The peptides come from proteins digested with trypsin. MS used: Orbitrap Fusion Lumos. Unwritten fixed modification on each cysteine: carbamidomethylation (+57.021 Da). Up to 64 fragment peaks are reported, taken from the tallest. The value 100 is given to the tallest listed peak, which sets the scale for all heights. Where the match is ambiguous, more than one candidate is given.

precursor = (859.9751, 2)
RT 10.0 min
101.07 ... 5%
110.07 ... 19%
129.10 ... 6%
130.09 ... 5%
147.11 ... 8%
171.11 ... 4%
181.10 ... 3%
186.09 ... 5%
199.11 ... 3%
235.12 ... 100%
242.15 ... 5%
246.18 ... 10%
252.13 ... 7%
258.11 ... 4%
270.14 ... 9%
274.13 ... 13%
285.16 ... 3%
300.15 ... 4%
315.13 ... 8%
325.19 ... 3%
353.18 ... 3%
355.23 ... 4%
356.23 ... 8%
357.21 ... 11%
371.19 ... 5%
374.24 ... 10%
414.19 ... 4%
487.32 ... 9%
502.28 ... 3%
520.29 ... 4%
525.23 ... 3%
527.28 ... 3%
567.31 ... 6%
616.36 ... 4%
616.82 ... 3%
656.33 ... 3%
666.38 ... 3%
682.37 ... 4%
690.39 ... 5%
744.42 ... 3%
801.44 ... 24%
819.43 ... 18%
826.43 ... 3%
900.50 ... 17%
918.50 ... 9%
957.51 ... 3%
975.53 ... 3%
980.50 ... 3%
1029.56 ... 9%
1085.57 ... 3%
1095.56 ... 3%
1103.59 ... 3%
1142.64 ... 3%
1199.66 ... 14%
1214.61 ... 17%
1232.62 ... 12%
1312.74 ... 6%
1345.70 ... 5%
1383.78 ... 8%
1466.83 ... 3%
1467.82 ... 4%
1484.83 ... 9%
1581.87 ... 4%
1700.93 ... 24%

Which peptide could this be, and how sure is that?
HPTALGLEVGQEIQVK
Conf.: secure
Not ruled out: none found

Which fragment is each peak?
147.11 is y1, 246.18 is y2, 374.24 is y3, 487.32 is y4, 616.36 is y5, 744.42 is y6, 801.44 is y7, 900.50 is y8, 1029.56 is y9, 1142.64 is y10, 1199.66 is y11, 1312.74 is y12, 1383.78 is y13, 1484.83 is y14, 1581.87 is y15, 235.12 is b2, 520.29 is b5, 690.39 is b7, 819.43 is b8, 918.50 is b9, 975.53 is b10, 1103.59 is b11, 1232.62 is b12, 616.82 is b12^2, 1345.70 is b13, 129.10 is y1-H2O, 130.09 is y1-NH3, 356.23 is y3-H2O, 357.21 is y3-NH3, 1466.83 is y14-H2O, 502.28 is b5-H2O, 957.51 is b10-H2O, 1085.57 is b11-H2O, 1214.61 is b12-H2O, 171.11 is int. LG, 181.10 is int. PT-H2O, 186.09 is int. GQ, 199.11 is int. PT, 242.15 is int. IQ, 252.13 is int. PTA-H2O, 258.11 is int. QE, 270.14 is int. PTA, 285.16 is int. VGQ, 315.13 is int. GQE, 353.18 is int. QEI-H2O, 355.23 is int. ALGL, 371.19 is int. QEI, 414.19 is int. EVGQ, 101.07 is immonium Q, 110.07 is immonium H, 1467.82 is y14-H2O iso1

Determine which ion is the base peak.
The ion b2 accounts for m/z 235.12: the first 2 residues (HP), charge 1+.